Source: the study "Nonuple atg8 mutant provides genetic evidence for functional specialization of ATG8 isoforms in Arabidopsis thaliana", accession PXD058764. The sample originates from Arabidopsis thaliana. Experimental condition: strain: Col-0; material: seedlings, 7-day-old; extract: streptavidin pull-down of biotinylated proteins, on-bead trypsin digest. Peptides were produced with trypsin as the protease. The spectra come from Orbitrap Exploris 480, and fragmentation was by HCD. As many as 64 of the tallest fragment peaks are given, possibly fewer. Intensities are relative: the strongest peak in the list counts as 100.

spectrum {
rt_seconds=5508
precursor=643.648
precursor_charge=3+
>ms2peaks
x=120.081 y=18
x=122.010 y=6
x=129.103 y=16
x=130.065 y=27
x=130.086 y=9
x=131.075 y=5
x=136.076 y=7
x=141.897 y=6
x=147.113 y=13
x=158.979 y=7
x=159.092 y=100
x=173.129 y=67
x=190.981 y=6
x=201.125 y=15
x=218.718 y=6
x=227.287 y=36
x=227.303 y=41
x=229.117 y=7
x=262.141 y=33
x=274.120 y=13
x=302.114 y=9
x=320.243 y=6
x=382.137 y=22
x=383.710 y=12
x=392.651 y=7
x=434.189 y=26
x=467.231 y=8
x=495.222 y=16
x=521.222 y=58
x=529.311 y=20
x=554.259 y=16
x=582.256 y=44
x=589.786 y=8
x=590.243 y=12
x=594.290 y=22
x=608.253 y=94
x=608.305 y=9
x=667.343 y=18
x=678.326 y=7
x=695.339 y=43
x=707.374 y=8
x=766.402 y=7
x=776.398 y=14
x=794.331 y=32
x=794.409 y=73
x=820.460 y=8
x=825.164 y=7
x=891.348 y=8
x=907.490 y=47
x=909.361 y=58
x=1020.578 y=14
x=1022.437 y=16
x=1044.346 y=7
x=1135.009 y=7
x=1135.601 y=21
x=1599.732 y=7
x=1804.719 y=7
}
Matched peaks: 129.103 y1-H2O | 130.086 y1-NH3 | 147.113 y1 | 159.092 W immonium | 173.129 a2 | 201.125 b2 | 229.117 int ID | 262.141 y2 | 274.120 int WS | 302.114 int DW | 382.137 int DEH | 434.189 y4 | 495.222 int IDEH | 521.222 y5 | 554.259 a5 | 582.256 b5 | 590.243 y6-H2O | 608.253 y6 | 667.343 a6 | 695.339 b6 | 776.398 b7-H2O | 794.331 y7 | 794.409 b7 | 891.348 y8-H2O | 907.490 b8 | 909.361 y8 | 1020.578 b9 | 1022.437 y9 | 1135.601 b10
Assignment: SIDEHIVLLDWSSGDDK - 0.99
Modified residues: none
Monoisotopic mass: 1927.9163 Da
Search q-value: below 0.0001
Neutral mass: 1927.922 Da
Order not fixed by the main ion series: S1-I2, D3-H5, G14-D15